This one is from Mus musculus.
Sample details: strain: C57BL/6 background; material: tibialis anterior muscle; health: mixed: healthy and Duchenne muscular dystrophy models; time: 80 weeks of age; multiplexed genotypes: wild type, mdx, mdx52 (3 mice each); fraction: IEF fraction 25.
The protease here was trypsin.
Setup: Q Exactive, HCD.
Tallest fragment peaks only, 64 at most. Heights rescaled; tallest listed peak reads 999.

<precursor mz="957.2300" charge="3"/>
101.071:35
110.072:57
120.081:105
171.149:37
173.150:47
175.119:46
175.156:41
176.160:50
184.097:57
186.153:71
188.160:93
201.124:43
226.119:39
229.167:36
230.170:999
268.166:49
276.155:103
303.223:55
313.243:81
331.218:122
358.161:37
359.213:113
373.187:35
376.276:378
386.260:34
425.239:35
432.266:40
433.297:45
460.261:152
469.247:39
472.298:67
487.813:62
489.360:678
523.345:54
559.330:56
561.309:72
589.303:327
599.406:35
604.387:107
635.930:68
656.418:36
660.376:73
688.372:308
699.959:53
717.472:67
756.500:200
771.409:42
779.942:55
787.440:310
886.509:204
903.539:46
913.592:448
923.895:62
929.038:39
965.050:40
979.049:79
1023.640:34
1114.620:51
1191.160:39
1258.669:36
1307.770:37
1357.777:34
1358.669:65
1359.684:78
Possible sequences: {"(+229.16)-TEEVVVK(+100.02)EDLQK(+229.16)PVLDLK(+229.16)": "fairly high, 90%"}
Molecular formula: C121[13C]12H224N25[15N]3O40; Monoisotopic mass: 2868.6668 Da; Error: +0.5 ppm; Explained intensity: 71%; Backbone bonds with an ion: 15 of 17; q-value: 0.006; Protein: Titin (Ttn, A2ASS6); Position in protein: 19978-19995; Species: Mus musculus; Neutral mass: 2868.668 Da; Stretches of unproven order: E8-D9, P13-V14
Ion assignments:
101.07 immonium Q
230.17 cleaved tag
303.22 a1
331.22 b1
358.16 K(+100.02)E internal
376.28 y1
425.24 PVLD internal
432.27 a2
460.26 b2
489.36 y2
561.31 a3
589.30 b3
599.41 LQK(+229.16) internal
604.39 y3
635.93 y7(2+)
660.38 a4
688.37 b4
699.96 y8(2+)
717.47 y4
756.50 y9(2+)
787.44 b5
886.51 b6
913.59 y6
979.05 b12(2+)
1114.62 b7
1191.16 b16(2+)